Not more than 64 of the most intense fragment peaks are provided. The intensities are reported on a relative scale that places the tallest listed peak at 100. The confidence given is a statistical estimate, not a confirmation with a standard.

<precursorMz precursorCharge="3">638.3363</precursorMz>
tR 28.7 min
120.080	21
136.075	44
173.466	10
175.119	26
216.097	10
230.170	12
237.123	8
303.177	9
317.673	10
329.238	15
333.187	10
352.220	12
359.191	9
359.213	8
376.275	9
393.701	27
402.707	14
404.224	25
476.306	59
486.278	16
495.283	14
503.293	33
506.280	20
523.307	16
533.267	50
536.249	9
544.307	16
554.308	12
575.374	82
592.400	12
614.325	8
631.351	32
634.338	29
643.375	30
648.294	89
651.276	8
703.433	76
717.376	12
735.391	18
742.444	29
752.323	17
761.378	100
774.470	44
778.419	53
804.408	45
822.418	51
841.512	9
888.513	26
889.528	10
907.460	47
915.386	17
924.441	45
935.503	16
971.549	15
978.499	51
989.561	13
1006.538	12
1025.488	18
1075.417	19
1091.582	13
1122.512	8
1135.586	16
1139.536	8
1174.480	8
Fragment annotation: 175.119 is y1 +R, 333.187 is y3 +TG, 404.224 is y4 +A, 533.267 is y5 +E, 648.294 is y6 +D, 761.378 is y7 +L, 924.441 is y8 +Y, 1025.488 is y9 +T, 1139.536 is y10 +N, 329.238 is b1 +(+229.16)-V, 476.306 is b2 +F, 575.374 is b3 +V, 703.433 is b4 +Q, 774.470 is b5 +A, 888.513 is b6 +N, 989.561 is b7 +T, 1122.512 is y10-NH3, 971.549 is b7-H2O, 216.097 is int. NT, 120.080 is immonium F, 136.075 is immonium Y, 230.170 is whole tag
Match: (+229.16)-VFVQANTYLDEATGR, confident, 99%
PTMs: a TMT 6/10/11-plex tag on the N-terminus; Molecular formula: C82[13C]4H134N21[15N]O27; Monoisotopic mass: 1911.9893 Da; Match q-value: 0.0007; Protein: Dipeptidyl peptidase 3 (CTHT_0009590, G0S0D1); Position in protein: 671-685

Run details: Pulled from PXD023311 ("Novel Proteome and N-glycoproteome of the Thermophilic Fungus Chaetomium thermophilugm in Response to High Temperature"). Sample: Thermochaetoides thermophila. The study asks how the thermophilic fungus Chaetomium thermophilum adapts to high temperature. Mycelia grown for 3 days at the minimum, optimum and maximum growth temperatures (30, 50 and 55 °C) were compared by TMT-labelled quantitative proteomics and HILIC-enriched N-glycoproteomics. Sample conditions: strain: CGMCC 3.17990; material: mycelium; medium: CCM medium; time: 3 days growth; temperature: 30, 50 and 55 °C mixed in one TMT set; fraction: 5. The proteins had been digested by trypsin. Acquisition: HCD on Q Exactive Plus.